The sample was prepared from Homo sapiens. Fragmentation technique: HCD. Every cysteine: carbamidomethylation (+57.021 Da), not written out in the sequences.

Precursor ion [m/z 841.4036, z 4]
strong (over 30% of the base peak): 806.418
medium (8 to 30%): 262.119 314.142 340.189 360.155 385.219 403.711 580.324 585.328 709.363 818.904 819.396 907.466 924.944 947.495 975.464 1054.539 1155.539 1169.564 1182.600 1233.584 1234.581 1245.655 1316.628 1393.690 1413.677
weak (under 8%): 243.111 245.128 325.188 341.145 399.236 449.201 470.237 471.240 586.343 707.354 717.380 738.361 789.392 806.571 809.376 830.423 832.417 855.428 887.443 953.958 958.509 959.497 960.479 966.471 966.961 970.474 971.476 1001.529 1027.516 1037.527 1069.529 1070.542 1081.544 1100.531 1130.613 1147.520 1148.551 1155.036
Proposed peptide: GAGGALFVHRDTPENNPDTPFDFTPENYKR
Certainty: 0.99
Also possible: none
Molecular formula: C149H216N42O48
Theoretical neutral mass: 3361.5752 Da
Error: +3.0 ppm
Protein match: NADH dehydrogenase [ubiquinone] flavoprotein 2, mitochondrial (NDUFV2, P19404)
Taxon: Homo sapiens
Measured neutral mass: 3361.585 Da
Assignments:
y6 806.42
int. PFD 360.16
y9 1169.56
y6^2 403.71
y8 1054.54
y11 1413.68
y7 907.47
y4 580.32
b22^2 iso1 1155.54
b12 1182.60
b16^2 818.90
b23^3 819.40
b19^2 975.46
b5 314.14
b18^2 924.94
y5 709.36
y10 1316.63
int. PF 245.13
b19-H2O^2 966.47
y6-NH3 789.39
b22^2 1155.04
b19-NH3^2 966.96
b14^3 470.24
b4 243.11
int. PEN 341.15
b11 1081.54
y11^2 707.35